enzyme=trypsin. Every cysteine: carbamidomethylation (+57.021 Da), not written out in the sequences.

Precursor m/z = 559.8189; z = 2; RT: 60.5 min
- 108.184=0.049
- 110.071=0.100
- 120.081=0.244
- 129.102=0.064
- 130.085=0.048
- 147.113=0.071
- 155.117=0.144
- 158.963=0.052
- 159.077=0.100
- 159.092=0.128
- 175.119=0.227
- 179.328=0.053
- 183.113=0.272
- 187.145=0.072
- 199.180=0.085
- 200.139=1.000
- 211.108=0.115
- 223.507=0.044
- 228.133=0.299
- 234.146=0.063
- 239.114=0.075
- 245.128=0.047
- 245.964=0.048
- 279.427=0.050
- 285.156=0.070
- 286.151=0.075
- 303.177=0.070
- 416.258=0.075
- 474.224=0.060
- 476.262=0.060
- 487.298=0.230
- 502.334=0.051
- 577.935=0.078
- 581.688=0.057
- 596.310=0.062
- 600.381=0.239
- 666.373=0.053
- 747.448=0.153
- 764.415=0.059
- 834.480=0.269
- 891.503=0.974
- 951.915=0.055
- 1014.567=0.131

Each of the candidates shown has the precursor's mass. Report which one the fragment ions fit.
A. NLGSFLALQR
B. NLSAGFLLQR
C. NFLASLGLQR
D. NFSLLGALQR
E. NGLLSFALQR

NLGSFLALQR, listed as A.

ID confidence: 0.99
What each peak is: a2 (200.14), y8 (891.50), b2 (228.13), y7 (834.48), Imm-F (120.08), y5 (600.38), y4 (487.30), y1 (175.12), y6 (747.45), b2-17 (211.11), y3 (416.26), y2-17 (286.15), b3 (285.16), y2 (303.18)